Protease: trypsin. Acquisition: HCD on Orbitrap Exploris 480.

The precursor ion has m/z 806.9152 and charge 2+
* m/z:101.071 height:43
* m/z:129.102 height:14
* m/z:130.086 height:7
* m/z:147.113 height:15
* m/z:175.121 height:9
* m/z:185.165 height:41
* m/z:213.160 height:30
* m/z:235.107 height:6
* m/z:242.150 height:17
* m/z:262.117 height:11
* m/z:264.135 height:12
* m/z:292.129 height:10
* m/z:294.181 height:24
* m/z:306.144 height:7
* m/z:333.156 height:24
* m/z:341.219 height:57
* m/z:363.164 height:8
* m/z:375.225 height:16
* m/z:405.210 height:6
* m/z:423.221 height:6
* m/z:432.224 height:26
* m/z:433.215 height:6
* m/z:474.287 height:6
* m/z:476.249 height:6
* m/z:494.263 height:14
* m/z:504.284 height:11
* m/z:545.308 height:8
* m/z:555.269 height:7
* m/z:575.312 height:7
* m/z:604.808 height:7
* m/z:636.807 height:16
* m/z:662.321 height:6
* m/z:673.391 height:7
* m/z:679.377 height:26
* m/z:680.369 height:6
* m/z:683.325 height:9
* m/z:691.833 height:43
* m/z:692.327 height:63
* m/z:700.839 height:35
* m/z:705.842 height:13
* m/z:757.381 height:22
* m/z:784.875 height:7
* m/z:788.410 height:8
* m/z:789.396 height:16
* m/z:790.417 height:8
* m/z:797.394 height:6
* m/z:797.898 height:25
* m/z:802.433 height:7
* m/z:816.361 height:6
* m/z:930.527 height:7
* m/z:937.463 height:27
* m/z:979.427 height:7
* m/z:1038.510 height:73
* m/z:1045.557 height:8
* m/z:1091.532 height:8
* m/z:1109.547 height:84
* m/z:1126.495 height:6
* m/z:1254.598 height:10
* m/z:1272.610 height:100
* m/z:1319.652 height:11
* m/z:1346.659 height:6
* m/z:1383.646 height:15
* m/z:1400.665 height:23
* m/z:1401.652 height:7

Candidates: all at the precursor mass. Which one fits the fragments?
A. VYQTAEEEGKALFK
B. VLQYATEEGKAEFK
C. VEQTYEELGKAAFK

Option B, VLQYATEEGKAEFK.

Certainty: high
Matched peaks:
1272.610: y11
1109.547: y10
1038.510: y9
692.327: y12-NH3^2
341.219: b3
691.833: y12-H2O^2
101.071: Imm-Q
185.165: a2
700.839: y12^2
213.160: b2
937.463: y8
679.377: y6
294.181: y2
1400.665: y12
757.381: y13^2
242.150: internal-LQ
636.807: y11^2
147.113: y1
1383.646: y12-NH3
129.102: y1-H2O
494.263: y4
264.135: internal-QY-CO
504.284: b4
1319.652: b12
292.129: internal-QY
1254.598: y11-H2O
1091.532: y10-H2O
790.417: y7-H2O
363.164: internal-QYA
130.086: y1-NH3
423.221: y3
476.249: y4-H2O
235.107: internal-YA
405.210: y3-H2O